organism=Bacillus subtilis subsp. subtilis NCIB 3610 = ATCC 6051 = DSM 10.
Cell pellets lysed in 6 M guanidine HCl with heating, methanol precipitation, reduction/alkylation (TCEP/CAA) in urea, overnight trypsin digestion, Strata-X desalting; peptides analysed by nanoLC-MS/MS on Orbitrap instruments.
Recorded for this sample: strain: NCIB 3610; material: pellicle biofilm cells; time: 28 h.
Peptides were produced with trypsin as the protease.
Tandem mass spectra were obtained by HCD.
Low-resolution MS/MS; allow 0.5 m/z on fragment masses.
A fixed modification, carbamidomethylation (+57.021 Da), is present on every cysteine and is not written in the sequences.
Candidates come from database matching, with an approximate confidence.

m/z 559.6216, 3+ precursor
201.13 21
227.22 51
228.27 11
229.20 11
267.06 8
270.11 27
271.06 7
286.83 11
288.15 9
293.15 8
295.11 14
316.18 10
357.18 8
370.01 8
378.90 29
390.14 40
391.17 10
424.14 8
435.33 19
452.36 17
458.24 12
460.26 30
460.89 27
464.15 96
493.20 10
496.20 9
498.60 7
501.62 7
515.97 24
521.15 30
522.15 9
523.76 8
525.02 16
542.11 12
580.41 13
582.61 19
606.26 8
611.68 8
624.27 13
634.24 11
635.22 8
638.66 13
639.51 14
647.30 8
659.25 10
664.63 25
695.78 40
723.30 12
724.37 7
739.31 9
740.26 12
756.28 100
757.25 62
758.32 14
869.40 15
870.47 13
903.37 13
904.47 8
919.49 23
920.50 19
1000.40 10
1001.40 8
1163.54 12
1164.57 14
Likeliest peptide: SSLPEYMIPSHFIR
Posterior probability: 99%
PTMs: none | Formula: C77H117N19O21S | Calculated mass: 1675.8392 Da | Mass error: +2.2 ppm | Matched intensity: 46% | Protein: Polyketide synthase PksN (pksN, O31782) | Residues: 938-951 | Protein's organism: Bacillus subtilis | Precursor neutral mass: 1675.843 Da
Peak labels: 756.28 y6+ | 464.15 y11+++ | 757.25 y6+ isotope | 695.78 y11++ or b12++ | 378.90 y6++ | 270.11 b3-H2O+ or y2-H2O+ | 582.61 y9++ | 435.33 y3+ or y7++ | 452.36 b8-H2O++ | 869.40 y7+ | 903.37 b8-H2O+ | 1163.54 y9+ | 286.83 y4++ | 659.25 y5+ | 1000.40 y8+ | 288.15 y2+ or b3+ | 496.20 b5-H2O+ | 739.31 y6-NH3+ | 647.30 y10++ | 357.18 a4+ | 904.47 b8-H2O+ isotope